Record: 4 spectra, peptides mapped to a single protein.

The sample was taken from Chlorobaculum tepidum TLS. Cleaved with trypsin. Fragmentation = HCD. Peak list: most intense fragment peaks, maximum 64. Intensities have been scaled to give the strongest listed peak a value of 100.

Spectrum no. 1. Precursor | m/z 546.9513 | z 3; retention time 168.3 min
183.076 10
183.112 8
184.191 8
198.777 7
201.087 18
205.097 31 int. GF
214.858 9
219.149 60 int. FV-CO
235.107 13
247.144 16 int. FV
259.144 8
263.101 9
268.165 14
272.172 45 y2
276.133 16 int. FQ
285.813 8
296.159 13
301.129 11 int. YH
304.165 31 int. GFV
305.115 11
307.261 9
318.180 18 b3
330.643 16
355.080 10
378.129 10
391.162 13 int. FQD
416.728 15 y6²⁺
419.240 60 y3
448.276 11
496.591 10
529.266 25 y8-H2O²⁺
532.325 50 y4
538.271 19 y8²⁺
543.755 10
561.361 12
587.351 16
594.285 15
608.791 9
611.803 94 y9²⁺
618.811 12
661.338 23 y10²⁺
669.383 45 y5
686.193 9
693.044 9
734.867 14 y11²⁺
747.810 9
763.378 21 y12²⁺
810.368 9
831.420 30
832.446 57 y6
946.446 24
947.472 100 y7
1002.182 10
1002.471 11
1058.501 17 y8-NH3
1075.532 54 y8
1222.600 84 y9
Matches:
1. IGFVFQDYHLFPR [0.99]

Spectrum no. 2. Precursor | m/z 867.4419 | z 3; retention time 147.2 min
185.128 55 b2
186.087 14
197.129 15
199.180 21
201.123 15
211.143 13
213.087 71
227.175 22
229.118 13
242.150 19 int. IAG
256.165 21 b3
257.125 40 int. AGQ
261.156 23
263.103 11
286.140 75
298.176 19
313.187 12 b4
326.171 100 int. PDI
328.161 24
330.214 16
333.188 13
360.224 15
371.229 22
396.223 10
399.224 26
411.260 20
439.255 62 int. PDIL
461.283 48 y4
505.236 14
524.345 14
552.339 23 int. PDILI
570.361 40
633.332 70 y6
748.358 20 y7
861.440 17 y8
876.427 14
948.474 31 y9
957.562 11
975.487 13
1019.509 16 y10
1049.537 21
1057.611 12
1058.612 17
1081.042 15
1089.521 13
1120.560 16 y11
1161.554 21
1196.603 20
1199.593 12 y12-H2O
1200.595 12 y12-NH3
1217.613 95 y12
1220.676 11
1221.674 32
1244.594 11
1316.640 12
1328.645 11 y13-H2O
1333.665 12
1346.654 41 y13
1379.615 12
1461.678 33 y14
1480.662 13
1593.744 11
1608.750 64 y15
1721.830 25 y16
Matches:
1. AIAGQPDILIFDEPTASLDGDTGRK [0.99]
Likely co-fragmented peptide: IGDLIYTSGQLPLVGGK (2+), giving y3 261.156, b3 286.140, y4 360.224, b4 399.224, y6 570.361

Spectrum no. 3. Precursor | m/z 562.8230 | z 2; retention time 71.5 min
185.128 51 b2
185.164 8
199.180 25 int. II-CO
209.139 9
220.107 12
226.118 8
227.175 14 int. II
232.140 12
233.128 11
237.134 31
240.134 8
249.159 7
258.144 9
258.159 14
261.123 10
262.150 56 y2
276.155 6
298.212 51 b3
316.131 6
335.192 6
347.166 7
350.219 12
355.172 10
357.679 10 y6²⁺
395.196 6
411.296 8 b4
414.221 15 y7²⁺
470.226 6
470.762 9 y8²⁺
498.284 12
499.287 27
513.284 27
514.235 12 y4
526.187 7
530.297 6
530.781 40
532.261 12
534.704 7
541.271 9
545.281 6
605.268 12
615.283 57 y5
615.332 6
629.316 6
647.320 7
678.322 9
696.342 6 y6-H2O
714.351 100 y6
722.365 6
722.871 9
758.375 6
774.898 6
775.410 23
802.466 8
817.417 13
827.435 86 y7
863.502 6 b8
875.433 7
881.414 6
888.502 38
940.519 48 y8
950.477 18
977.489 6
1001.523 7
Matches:
1. AIIIVTHDSR [0.99]

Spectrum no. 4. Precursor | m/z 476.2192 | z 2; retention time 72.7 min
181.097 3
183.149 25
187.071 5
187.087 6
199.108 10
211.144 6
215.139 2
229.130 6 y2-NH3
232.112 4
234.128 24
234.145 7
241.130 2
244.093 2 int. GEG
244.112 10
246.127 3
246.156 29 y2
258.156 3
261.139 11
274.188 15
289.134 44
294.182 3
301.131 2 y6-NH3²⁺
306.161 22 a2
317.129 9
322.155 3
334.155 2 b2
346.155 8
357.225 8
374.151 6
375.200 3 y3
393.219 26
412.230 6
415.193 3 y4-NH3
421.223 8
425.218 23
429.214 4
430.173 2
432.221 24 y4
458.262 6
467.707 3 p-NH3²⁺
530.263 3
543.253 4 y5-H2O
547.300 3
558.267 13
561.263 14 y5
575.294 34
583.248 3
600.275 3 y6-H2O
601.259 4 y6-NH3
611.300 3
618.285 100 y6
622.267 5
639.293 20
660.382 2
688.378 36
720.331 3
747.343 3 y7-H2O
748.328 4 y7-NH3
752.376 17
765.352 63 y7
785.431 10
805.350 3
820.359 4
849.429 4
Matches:
1. WFGEGEAR [0.99]

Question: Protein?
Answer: ABC-type export system, ATP-binding subunit (CT0552, Q8KEY0).

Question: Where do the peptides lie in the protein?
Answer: WFGEGEAR (15-22), IGFVFQDYHLFPR (90-102), AIAGQPDILIFDEPTASLDGDTGRK (160-184), AIIIVTHDSR (199-208).

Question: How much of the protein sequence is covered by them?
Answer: Sequence coverage is 23% (56 of 239 residues).